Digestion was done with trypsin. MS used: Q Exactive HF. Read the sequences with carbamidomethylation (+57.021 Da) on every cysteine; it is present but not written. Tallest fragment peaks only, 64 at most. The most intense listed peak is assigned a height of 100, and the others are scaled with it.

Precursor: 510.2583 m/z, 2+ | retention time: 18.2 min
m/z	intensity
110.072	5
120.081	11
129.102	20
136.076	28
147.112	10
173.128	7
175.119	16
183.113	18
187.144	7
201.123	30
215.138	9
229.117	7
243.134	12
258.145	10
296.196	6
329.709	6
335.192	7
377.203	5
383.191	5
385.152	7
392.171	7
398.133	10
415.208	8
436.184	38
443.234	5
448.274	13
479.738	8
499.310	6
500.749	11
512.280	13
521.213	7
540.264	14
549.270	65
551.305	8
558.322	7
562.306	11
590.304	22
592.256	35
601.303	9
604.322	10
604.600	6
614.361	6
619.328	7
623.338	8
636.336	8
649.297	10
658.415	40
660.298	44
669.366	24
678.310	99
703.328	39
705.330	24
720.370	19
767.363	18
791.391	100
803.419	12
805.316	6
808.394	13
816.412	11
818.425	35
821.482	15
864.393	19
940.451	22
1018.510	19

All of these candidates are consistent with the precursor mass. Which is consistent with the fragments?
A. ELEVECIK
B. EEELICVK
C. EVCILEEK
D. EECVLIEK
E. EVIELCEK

Candidate E.

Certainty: very strong, 99%
Peak labels: y6 (791.391); y5 (678.310); y4 (549.270); y5-18 (660.298); y3 (436.184); a2 (201.123); y1-18 (129.102); y2-18 (258.145); y1 (147.112); b2 (229.117)